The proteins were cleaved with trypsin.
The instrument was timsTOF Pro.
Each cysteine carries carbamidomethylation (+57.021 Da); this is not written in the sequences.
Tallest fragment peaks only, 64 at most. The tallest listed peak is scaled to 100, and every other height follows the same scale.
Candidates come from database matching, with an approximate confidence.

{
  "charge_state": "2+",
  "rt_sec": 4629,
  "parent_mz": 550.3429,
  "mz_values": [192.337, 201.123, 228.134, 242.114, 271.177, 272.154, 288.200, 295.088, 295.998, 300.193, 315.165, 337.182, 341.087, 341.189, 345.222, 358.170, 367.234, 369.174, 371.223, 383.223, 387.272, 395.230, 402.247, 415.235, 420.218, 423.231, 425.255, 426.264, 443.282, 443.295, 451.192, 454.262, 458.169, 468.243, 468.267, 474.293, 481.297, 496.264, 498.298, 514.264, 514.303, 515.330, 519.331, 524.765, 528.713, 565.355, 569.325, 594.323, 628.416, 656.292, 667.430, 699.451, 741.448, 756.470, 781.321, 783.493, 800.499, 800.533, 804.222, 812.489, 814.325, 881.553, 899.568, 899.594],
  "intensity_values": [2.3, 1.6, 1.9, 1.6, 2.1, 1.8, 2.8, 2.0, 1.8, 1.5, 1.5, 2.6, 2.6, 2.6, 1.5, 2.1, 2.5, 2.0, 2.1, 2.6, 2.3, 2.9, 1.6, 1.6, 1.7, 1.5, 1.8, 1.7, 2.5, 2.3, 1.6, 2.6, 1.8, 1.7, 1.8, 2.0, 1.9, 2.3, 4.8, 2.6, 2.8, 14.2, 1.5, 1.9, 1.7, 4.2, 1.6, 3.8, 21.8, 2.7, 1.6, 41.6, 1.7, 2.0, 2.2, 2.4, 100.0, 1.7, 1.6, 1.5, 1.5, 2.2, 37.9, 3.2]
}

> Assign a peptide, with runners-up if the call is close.
SLVTALQVIR (secure)

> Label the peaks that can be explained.
288.200	y2
387.272	y3
515.330	y4
628.416	y5
699.451	y6
800.499	y7
899.568	y8
201.123	b2
300.193	b3
812.489	b8
271.177	y2-NH3
881.553	y8-H2O
454.262	b5-H2O
228.134	int QV

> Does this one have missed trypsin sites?
Missed cleavages: none.

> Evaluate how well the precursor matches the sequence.
From the calculated m/z, 550.3453, an error of -4.4 ppm follows.